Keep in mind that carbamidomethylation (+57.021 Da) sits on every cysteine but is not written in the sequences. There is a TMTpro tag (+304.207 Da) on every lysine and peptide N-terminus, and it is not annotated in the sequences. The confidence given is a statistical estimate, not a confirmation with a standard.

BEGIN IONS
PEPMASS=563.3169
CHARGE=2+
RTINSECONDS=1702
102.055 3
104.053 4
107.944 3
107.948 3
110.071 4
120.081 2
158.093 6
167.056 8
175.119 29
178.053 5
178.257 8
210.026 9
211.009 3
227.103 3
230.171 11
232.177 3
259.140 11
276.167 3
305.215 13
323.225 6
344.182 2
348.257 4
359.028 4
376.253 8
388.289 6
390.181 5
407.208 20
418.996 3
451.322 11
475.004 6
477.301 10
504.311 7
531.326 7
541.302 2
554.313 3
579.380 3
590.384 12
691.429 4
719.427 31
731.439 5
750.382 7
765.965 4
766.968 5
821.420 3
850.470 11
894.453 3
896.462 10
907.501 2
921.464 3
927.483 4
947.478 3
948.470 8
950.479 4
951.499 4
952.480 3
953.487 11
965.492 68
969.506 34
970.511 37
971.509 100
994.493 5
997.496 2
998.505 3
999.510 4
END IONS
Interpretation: ATIEMTR
Confidence in the match: 99%
Modified residues: only the fixed ones | Organism: Mus musculus | Residues the ladder does not order: none
Peak assignments:
102.055,immonium E
104.053,immonium M
158.093,y1-NH3
175.119,y1
259.140,y2-NH3
276.167,y2
305.215,tag ion
344.182,int. TIE
348.257,a1
376.253,b1
390.181,y3-NH3
407.208,y3
477.301,b2
554.313,parent-H2O 2+
590.384,b3
691.429,a4
719.427,b4
750.382,y6
850.470,b5

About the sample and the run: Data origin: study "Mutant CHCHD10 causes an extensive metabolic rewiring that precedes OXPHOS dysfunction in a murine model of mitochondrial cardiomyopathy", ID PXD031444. The sample was obtained from Mus musculus. Recorded for this sample: material: heart. Peptides were generated by digestion with trypsin. Instrument and fragmentation method: Orbitrap Fusion Lumos, HCD.